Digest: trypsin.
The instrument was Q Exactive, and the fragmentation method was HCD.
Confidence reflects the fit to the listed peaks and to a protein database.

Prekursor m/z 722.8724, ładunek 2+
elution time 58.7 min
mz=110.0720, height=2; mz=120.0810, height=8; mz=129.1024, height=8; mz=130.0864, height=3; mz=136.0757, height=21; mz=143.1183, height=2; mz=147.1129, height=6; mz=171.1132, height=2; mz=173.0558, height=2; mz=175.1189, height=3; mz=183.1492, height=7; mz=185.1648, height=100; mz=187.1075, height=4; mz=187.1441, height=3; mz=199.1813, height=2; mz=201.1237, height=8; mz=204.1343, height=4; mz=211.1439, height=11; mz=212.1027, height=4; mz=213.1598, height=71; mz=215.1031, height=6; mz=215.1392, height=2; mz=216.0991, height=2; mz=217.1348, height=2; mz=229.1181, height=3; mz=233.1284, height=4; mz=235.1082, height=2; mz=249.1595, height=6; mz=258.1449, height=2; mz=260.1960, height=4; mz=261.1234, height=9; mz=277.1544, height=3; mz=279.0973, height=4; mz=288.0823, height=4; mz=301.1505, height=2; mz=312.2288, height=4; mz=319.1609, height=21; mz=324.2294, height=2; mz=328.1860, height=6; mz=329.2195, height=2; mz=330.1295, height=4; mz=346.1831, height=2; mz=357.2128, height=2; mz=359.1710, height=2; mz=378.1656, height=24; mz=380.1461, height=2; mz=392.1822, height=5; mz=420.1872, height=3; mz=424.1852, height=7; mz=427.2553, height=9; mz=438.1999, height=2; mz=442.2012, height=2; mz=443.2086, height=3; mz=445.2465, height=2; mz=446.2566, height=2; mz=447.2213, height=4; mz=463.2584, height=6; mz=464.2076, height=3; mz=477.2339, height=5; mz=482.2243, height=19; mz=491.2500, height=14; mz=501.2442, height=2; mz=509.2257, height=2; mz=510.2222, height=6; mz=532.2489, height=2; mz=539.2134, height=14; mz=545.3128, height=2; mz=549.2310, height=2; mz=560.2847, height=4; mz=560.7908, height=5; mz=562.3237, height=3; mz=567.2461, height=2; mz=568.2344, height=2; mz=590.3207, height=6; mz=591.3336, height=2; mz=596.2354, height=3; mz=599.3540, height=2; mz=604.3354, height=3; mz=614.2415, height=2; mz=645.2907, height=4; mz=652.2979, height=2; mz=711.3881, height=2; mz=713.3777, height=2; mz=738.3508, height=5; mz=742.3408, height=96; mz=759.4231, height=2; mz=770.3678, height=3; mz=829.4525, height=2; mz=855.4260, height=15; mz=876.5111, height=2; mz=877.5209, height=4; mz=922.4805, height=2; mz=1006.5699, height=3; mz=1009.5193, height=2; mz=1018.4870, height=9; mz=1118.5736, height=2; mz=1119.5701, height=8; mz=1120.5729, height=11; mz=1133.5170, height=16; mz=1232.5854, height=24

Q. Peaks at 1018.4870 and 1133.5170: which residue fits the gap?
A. The two peaks differ by 115.0300; this matches aspartate (D), residue mass 115.0269.

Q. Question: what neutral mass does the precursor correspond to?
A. Mass (neutral) 1443.730 Da, computed as (m/z − 1.00728) × 2.

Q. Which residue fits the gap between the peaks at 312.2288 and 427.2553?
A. The peaks are 115.0265 apart, matching aspartate (D) with residue mass 115.0269.

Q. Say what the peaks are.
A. 129.10 y1-H2O, 130.09 y1-NH3, 136.08 immonium Y, 147.11 y1, 173.06 int(N[+0.9840]G), 183.15 int(IP-CO), 185.16 a2, 187.11 y2-NH3, 204.13 y2, 211.14 int(IP), 213.16 b2, 215.10 int(VD), 233.13 int(PY-CO), 249.16 int(YI-CO), 261.12 int(PY), 277.15 int(YI), 279.10 int(DY), 301.15 y3-H2O, 312.23 b3, 319.16 y3, 328.19 int(IVD), 378.17 int(VDY), 392.18 int(DYI), 424.19 int(PYY), 427.26 b4, 482.22 y4, 491.25 int(IVDY), 539.21 int(PYYN[+0.9840]), 562.32 a5, 590.32 b5, 596.24 int(PYYN[+0.9840]G), 645.29 y5, 742.34 y6, 855.43 y7, 1018.49 y8, 1133.52 y9, 1232.59 y10

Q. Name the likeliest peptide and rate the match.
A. VIVDYIPYYN[+0.9840]GK (confidence 0.99)

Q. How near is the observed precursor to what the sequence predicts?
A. Compared with the calculated m/z (722.8716), the error amounts to +1.2 ppm.